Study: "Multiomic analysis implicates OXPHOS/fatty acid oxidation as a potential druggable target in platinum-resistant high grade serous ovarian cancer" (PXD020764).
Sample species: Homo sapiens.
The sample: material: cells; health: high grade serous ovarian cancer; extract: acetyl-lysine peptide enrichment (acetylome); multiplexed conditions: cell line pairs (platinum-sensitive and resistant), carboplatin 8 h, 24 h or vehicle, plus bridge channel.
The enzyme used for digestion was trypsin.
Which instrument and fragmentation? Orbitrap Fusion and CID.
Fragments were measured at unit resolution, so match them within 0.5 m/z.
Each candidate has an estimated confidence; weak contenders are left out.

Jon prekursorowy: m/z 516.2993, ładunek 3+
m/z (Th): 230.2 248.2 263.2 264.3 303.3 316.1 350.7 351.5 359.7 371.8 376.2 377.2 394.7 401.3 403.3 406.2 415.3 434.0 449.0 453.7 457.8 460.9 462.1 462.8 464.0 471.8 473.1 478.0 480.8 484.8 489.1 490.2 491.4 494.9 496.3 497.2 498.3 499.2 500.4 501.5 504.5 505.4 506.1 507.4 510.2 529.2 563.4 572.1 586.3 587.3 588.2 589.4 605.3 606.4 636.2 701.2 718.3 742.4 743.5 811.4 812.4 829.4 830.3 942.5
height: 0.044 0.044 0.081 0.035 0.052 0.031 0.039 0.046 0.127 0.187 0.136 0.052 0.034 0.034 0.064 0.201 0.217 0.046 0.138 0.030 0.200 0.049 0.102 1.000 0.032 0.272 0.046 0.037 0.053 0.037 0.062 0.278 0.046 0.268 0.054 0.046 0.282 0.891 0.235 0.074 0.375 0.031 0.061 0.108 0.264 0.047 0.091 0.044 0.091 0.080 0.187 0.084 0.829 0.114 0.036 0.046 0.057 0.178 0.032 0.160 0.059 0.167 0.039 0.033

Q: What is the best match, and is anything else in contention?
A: [TMT6plex]-NLDK[Acetyl]SIDNK[TMT6plex]
Reliability: confident
Also possible: nothing close

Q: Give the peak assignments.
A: a1 at 316.1, y4^2 at 359.7, b4^2 at 371.8, y1 at 376.2, y5^2 at 403.3, b5-18^2 at 406.2, b5^2 at 415.3, b6-18^2 at 462.8, b6^2 at 471.8, y2 at 490.2, y2 iso1 at 491.4, p-18^3 at 510.2, b8^2 at 586.3, y3-17 at 588.2, y3-17 iso1 at 589.4, y3 at 605.3, y3 iso1 at 606.4, b4 at 742.4, b4 iso1 at 743.5, b5 at 829.4, b5 iso1 at 830.3, b6 at 942.5

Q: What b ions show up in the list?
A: b4, b5, b6 and b8.

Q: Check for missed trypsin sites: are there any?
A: No, none.

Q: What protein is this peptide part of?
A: Polyadenylate-binding protein 1 (PABPC1, P11940), residues 105 to 113 (not unique: other genes encoding it, 2).